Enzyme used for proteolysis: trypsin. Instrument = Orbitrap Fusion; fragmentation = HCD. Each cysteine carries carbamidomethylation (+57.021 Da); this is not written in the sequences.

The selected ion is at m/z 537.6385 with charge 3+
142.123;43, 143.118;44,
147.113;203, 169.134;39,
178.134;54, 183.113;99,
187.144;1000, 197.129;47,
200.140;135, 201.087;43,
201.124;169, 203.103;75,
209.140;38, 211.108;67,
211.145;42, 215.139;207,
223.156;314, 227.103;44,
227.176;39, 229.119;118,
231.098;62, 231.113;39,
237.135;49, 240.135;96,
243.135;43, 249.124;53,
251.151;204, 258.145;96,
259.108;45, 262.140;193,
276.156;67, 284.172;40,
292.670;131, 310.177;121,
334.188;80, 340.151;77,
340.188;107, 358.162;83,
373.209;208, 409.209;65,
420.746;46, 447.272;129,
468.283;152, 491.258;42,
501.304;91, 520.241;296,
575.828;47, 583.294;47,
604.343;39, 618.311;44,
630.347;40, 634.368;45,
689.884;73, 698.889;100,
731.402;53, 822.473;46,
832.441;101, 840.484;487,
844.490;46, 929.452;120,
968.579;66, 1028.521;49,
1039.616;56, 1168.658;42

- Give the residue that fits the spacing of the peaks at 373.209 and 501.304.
  The spacing of 128.095 matches lysine (K), whose residue mass is 128.095.

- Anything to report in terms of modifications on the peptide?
  Negative.

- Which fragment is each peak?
  147.113 y1, 276.156 y2, 373.209 y3, 501.304 y4, 630.347 y5, 840.484 y7, 420.746 y7^2+, 968.579 y8, 1039.616 y9, 1168.658 y10, 634.368 y11^2+, 698.889 y12^2+, 215.139 b2, 258.145 y2-18, 822.473 y7-18, 575.828 y10-18^2+, 689.884 y12-18^2+, 197.129 b2-18, 187.144 a2, 200.140 internal-AK, 201.087 internal-EA, 201.124 internal-EV-28, 211.108 internal-EV-18, 211.145 internal-PL, 227.103 internal-PE, 229.119 internal-EV, 243.135 internal-IE, 340.151 internal-EVE-18, 340.188 internal-PLE, 358.162 internal-EVE, 468.283 internal-KPLE

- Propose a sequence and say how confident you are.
  #1 TIEVEAKPLEKPEK: 99%

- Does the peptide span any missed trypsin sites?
  It has none.

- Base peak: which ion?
  That peak, m/z 187.144, is a2: the first 2 residues (TI), charge 1+, minus CO.

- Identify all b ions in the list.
  b2.